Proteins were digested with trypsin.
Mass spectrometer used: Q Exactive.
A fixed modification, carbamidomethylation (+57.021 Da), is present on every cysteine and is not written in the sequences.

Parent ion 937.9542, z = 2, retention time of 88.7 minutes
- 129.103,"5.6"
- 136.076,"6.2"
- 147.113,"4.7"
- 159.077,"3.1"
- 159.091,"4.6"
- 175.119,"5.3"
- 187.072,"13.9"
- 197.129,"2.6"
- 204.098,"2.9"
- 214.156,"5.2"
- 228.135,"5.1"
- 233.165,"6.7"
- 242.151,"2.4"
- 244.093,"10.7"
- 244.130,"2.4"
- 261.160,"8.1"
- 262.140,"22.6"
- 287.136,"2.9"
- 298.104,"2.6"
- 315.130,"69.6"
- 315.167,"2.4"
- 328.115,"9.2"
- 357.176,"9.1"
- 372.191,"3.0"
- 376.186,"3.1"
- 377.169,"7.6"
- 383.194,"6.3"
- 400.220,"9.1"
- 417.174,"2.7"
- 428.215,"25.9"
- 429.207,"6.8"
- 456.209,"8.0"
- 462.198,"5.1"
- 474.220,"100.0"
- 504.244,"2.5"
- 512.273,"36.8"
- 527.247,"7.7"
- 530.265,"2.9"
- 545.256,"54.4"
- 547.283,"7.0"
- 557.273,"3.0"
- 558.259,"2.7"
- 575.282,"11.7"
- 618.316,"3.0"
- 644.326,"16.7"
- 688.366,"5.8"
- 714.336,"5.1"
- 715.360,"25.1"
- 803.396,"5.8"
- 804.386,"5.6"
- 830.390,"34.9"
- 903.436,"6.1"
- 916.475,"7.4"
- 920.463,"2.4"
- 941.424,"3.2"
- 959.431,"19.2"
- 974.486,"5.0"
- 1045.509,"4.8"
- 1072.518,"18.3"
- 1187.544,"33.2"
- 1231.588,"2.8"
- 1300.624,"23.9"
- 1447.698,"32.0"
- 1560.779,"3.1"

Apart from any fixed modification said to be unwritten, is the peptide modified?
Nope.

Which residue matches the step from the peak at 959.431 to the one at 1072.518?
Here the gap is 113.087, a match for leucine or isoleucine (L/I) with its residue mass of 113.084.

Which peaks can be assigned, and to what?
- 147.113: y1 +K
- 262.140: y2 +D
- 377.169: y3 +D
- 474.220: y4 +P
- 545.256: y5 +A
- 644.326: y6 +V
- 715.360: y7 +A
- 830.390: y8 +D
- 959.431: y9 +E
- 1072.518: y10 +L
- 1187.544: y11 +D
- 1300.624: y12 +L
- 1447.698: y13 +F
- 1560.779: y14 +I
- 187.072: b2 +AD
- 315.130: b3 +Q
- 428.215: b4 +I
- 575.282: b5 +F
- 688.366: b6 +L
- 803.396: b7 +D
- 916.475: b8 +L
- 1231.588: b11 +EDA
- 129.103: y1-H2O
- 244.130: y2-H2O
- 456.209: y4-H2O
- 527.247: y5-H2O
- 941.424: y9-H2O
- 298.104: b3-NH3
- 557.273: b5-H2O
- 558.259: b5-NH3
- 159.077: a2
- 287.136: a3
- 400.220: a4
- 214.156: internal QI-CO
- 233.165: internal IF-CO
- 242.151: internal QI
- 244.093: internal DQ
- 261.160: internal IF
- 328.115: internal PDD
- 357.176: internal DQI
- 376.186: internal FLD
- 383.194: internal VAPD
- 504.244: internal DQIF

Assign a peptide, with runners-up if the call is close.
ADQIFLDLEDAVAPDDK
Assignment confidence: secure, 99%

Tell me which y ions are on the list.
y1, y2, y3, y4, y5, y6, y7, y8, y9, y10, y11, y12, y13 and y14.

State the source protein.
CoA ester lyase (LMG27198_36190, A0A9W6LTK7, Methylocystis echinoides), residues 36 to 52; number of other genes with the same peptide: 2.